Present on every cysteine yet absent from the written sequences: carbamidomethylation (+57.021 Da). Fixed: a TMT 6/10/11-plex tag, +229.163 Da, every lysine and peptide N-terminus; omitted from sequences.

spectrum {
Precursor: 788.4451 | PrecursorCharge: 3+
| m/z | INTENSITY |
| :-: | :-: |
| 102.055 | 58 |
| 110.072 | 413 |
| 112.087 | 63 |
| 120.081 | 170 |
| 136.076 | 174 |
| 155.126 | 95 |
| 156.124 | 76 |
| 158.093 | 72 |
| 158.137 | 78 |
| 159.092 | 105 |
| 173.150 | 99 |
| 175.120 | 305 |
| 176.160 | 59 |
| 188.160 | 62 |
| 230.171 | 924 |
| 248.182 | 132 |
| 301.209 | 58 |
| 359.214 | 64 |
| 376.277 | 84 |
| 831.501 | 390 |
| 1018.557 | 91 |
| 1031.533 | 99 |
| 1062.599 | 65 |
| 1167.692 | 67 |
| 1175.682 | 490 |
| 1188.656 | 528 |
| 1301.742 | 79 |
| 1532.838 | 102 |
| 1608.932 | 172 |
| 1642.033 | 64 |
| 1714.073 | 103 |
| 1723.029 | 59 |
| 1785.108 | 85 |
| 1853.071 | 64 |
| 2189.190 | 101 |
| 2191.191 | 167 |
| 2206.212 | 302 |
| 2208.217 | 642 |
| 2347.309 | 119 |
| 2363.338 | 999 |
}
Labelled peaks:
| m/z | ion |
|---|---|
| 175.120 | y1 +R |
| 1062.599 | y6 |
| 1175.682 | y7 +L |
| 1532.838 | y10 +LED |
| 359.214 | b1 +E |
| 831.501 | b3 +KD |
| 1188.656 | b6 +LED |
| 1301.742 | b7 +L |
| 158.093 | y1-NH3 |
| 2363.338 | prec |
| 102.055 | imm. E |
| 112.087 | imm. R-NH3 |
| 120.081 | imm. F |
| 136.076 | imm. Y |
| 230.171 | intact tag |
Peptide: EKDLEDLFYKYGR
Conf.: 0.90
Mods: only the fixed ones; Chemical formula: C101[13C]12H174N21[15N]3O30; Calculated monoisotopic mass: 2362.3141 Da; Error: -0.3 ppm; Explained intensity: 57%; Cleavages seen: 5 of 12; From protein: Serine/arginine-rich splicing factor 9 (SRSF9, Q13242); Precursor neutral mass: 2362.313 Da

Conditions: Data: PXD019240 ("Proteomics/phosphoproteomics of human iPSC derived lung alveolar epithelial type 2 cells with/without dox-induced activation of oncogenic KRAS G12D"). Organism(s): Homo sapiens. Cleaved with trypsin. Instrument used: Q Exactive HF-X. Fragment m/z values are singly charged equivalents where a charge could be assigned, and as recorded otherwise.